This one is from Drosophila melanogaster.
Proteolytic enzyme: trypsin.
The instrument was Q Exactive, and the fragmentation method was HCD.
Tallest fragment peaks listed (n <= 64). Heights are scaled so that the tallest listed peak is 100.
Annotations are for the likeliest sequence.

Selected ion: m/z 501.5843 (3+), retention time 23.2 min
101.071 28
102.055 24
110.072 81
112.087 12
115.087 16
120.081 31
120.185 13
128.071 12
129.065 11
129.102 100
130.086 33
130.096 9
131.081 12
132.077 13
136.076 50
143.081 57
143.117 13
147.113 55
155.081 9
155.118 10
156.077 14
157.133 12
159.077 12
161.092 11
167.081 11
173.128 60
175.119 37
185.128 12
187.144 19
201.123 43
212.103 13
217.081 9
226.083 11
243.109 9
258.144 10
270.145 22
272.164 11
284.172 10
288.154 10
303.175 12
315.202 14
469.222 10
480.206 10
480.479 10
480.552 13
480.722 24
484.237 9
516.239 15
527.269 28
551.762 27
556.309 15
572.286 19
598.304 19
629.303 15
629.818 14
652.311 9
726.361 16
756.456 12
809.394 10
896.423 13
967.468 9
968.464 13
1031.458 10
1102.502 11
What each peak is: imm. H = 110.07, a2 = 173.13, b2 = 201.12, y1 = 175.12, imm. Q = 101.07, y4 = 527.27, y10(2+) = 551.76, y8(2+) = 480.72, b3-18 = 270.15, y5 = 598.30, y6 = 726.36, y9(2+) = 516.24, imm. R-17 = 112.09, y2 = 303.18, y10 = 1102.50, b3 = 288.15, y9 = 1031.46, y9-64 = 967.47, y9-64(2+) = 484.24
Top candidate: ISSLAASM(+15.99)QASHQR 99%
Mods: oxidation on M8; Molecular formula: C60H103N21O22S; Theoretical neutral mass: 1501.7307 Da; Share of listed intensity explained: 37%; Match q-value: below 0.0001; Protein's organism: Drosophila melanogaster; Neutral mass: 1501.731 Da